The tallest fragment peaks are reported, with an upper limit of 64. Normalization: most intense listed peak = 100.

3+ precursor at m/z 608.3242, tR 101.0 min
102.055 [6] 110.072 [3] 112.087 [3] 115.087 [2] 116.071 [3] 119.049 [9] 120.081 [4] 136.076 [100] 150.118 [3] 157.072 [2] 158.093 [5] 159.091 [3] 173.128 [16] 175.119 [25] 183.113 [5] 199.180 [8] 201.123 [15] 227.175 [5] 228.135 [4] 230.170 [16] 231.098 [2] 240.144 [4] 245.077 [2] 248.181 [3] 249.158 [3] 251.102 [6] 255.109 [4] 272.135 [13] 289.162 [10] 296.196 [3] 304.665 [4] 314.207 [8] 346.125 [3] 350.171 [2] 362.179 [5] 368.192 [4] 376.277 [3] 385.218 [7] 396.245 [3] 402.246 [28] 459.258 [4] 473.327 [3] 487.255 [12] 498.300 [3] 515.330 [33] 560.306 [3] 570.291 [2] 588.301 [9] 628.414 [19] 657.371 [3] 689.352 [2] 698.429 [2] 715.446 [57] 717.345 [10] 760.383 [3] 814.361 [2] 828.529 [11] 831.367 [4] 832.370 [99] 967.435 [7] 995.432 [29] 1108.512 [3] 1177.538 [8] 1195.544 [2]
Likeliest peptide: (tmt)-PC(cam)TEDYLSLILNR (confidence 99%)
Mods: a TMT 6/10/11-plex tag on the N-terminus and carbamidomethylation on C2 | Elemental formula: C77[13C]4H132N19[15N]O25S | Theoretical neutral mass: 1821.9498 Da | Precursor mass error: +0.5 ppm | Share of listed intensity explained: 88% | Cleavages seen: 11 of 12 | Source protein: Albumin (ALB, P02769) | Species: Bos taurus | Measured neutral mass: 1821.951 Da
Identified fragments:
102.055 [6] [immonium E] 110.072 [3] [?] 112.087 [3] [immonium R-NH3] 115.087 [2] [?] 116.071 [3] [?] 119.049 [9] [?] 120.081 [4] [?] 136.076 [100] [immonium Y] 150.118 [3] [?] 157.072 [2] [?] 158.093 [5] [y1-NH3+] 159.091 [3] [?] 173.128 [16] [int. LS-CO] 175.119 [25] [y1+] 183.113 [5] [int. LS-H2O] 199.180 [8] [int. LI-CO] 201.123 [15] [int. LS] 227.175 [5] [int. LI] 228.135 [4] [int. LN] 230.170 [16] [cleaved tag] 231.098 [2] [int. TE] 240.144 [4] [?] 245.077 [2] [int. ED] 248.181 [3] [?] 249.158 [3] [?] 251.102 [6] [?] 255.109 [4] [?] 272.135 [13] [y2-NH3+] 289.162 [10] [y2+] 296.196 [3] [int. LSL-H2O] 304.665 [4] [?] 314.207 [8] [int. LSL] 346.125 [3] [int. TED] 350.171 [2] [?] 362.179 [5] [?] 368.192 [4] [?] 376.277 [3] [?] 385.218 [7] [y3-NH3+] 396.245 [3] [?] 402.246 [28] [y3+] 459.258 [4] [a2+] 473.327 [3] [?] 487.255 [12] [b2+] 498.300 [3] [y4-NH3+] 515.330 [33] [y4+] 560.306 [3] [a3+] 570.291 [2] [b3-H2O+] 588.301 [9] [b3+] 628.414 [19] [y5+] 657.371 [3] [?] 689.352 [2] [a4+] 698.429 [2] [?] 715.446 [57] [y6+] 717.345 [10] [b4+] 760.383 [3] [?] 814.361 [2] [b5-H2O+] 828.529 [11] [y7+] 831.367 [4] [?] 832.370 [99] [b5+] 967.435 [7] [a6+] 995.432 [29] [b6+] 1108.512 [3] [b7+] 1177.538 [8] [b8-H2O+] 1195.544 [2] [b8+]

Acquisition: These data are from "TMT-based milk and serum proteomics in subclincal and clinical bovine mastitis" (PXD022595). In terms of species, the sample is from Bos taurus. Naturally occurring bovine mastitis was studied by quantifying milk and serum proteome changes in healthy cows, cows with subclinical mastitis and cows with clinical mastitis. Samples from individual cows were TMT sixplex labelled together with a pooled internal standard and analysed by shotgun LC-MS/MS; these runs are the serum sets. Experimental condition: material: serum. Enzyme: trypsin. Mass spectrometer used: Q Exactive.